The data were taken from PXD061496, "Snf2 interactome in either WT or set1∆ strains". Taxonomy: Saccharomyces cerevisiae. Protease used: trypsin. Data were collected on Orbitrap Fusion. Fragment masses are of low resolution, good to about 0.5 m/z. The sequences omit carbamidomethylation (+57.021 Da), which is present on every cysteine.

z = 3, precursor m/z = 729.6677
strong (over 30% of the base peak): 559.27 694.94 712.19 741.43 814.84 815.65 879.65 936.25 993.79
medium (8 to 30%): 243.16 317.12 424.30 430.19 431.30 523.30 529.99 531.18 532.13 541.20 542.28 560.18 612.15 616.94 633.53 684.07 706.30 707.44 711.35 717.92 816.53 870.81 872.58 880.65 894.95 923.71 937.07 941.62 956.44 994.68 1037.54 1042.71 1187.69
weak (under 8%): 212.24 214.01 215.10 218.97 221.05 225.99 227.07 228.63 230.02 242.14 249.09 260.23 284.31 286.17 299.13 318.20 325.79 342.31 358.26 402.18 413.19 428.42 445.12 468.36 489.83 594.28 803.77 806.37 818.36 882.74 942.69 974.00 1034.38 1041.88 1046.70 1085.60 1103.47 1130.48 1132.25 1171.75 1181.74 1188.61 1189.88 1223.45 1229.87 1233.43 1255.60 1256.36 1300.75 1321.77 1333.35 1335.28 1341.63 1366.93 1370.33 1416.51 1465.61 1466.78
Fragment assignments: 260.23: y2 +IK, 818.36: y7, 741.43: y12^2, 814.84: y13^2 +F, 879.65: y14^2 +E, 936.25: y15^2 +L, 993.79: y16^2 +D, 317.12: b3 +NSD, 430.19: b4 +L, 559.27: b5 +E, 706.30: b6 +F, 242.14: y2-18, 243.16: y2-17, 299.13: b3-18, 413.19: b4-17, 541.20: b5-18, 531.18: a5
Possible sequences: {"NSDLEFNTFWDEKGN(deam)EIK": "leaning, 75%", "NSDLEFN(deam)TFWDEKGNEIK": "doubtful, 20%"}
Organism: Saccharomyces cerevisiae